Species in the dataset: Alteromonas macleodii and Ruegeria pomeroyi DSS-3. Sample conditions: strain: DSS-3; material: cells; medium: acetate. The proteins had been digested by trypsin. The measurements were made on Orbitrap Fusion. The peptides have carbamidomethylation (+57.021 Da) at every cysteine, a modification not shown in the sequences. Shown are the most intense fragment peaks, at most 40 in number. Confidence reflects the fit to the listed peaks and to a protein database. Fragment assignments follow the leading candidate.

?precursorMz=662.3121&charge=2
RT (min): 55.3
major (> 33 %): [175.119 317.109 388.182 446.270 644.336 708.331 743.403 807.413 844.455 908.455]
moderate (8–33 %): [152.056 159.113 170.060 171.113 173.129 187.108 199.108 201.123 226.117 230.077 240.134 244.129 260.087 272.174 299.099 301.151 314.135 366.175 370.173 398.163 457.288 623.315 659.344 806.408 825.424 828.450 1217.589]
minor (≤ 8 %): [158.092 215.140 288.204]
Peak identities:
175.119 y1
288.204 y2
446.270 y4
708.331 y6
807.413 y7
908.455 y8
260.087 b3
317.109 b4
158.092 y1-NH3
644.336 y6-CH4SO
743.403 y7-CH4SO
844.455 y8-CH4SO
299.099 b4-H2O
398.163 b5-H2O
173.129 internal-VT-CO
201.123 internal-VT
215.140 internal-TL
230.077 internal-GDG
Match: SGDGVTVM[+15.9949]DGTLR
Conf.: 0.99
Close rivals: -
Modifications: oxidation on M8
Chemical formula: C52H90N16O22S
Theoretical neutral mass: 1322.6136 Da
Precursor error: -3.0 ppm
Backbone bonds with an ion: 8 of 12
Protein match: Kinase, pfkB family (SPO3582, Q5LMI1)
Location: 246-258
Measured neutral mass: 1322.610 Da